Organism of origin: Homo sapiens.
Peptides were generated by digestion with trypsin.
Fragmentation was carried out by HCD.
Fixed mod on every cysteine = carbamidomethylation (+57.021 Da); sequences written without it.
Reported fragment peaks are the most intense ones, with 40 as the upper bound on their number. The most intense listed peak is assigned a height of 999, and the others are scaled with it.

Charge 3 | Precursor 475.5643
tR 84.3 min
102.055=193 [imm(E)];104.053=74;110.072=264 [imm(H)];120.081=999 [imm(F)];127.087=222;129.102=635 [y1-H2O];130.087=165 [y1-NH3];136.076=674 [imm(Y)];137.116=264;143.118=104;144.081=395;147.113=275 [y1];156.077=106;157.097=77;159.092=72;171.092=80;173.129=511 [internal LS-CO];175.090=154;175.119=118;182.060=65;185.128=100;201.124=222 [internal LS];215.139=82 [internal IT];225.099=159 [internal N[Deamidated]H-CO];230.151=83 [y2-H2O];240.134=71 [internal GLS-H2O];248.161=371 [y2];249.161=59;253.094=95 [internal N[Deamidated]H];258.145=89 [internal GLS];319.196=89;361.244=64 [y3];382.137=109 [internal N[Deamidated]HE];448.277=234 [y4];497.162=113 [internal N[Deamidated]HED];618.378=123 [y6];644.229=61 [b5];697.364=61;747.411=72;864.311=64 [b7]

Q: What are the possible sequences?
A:
1. FN[Deamidated]HEDYGLSITK - high